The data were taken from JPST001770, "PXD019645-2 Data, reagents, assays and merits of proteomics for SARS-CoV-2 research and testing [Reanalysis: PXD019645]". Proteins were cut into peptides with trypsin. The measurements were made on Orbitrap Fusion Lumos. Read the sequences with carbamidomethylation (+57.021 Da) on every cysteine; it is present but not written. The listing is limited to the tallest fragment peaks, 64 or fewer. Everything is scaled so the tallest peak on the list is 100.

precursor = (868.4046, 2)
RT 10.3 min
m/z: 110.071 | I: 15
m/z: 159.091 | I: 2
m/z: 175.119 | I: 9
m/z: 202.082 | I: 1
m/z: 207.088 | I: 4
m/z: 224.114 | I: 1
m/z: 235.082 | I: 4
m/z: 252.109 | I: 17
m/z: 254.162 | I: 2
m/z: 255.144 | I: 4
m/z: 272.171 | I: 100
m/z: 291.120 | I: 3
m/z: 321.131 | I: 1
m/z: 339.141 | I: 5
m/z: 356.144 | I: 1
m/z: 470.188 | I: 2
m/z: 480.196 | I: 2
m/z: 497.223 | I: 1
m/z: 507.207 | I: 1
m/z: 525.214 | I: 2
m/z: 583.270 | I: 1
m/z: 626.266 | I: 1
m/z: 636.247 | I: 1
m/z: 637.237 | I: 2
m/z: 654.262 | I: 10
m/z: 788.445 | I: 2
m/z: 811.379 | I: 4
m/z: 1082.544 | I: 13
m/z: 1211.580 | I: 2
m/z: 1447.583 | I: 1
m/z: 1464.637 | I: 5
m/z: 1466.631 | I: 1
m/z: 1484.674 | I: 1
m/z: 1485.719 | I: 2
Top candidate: HNSWEPEENILDPR (confidence 90%)
Elemental formula: C75H110N22O26
Calculated monoisotopic mass: 1734.7962 Da
Ion assignments:
m/z: 110.071 | I: 15 imm. H
m/z: 159.091 | I: 2 imm. W
m/z: 175.119 | I: 9 y1
m/z: 202.082 | I: 1 int(NS)
m/z: 207.088 | I: 4 n/a
m/z: 224.114 | I: 1 a2
m/z: 235.082 | I: 4 b2-NH3
m/z: 252.109 | I: 17 b2
m/z: 254.162 | I: 2 y2-H2O
m/z: 255.144 | I: 4 y2-NH3
m/z: 272.171 | I: 100 y2
m/z: 291.120 | I: 3 n/a
m/z: 321.131 | I: 1 b3-H2O
m/z: 339.141 | I: 5 b3
m/z: 356.144 | I: 1 int(EPE)
m/z: 470.188 | I: 2 int(PEEN)
m/z: 480.196 | I: 2 n/a
m/z: 497.223 | I: 1 a4
m/z: 507.207 | I: 1 b4-H2O
m/z: 525.214 | I: 2 b4
m/z: 583.270 | I: 1 int(PEENI)
m/z: 626.266 | I: 1 a5
m/z: 636.247 | I: 1 b5-H2O
m/z: 637.237 | I: 2 b5-NH3
m/z: 654.262 | I: 10 b5
m/z: 788.445 | I: 2 n/a
m/z: 811.379 | I: 4 n/a
m/z: 1082.544 | I: 13 y9
m/z: 1211.580 | I: 2 y10
m/z: 1447.583 | I: 1 n/a
m/z: 1464.637 | I: 5 b12
m/z: 1466.631 | I: 1 n/a
m/z: 1484.674 | I: 1 n/a
m/z: 1485.719 | I: 2 n/a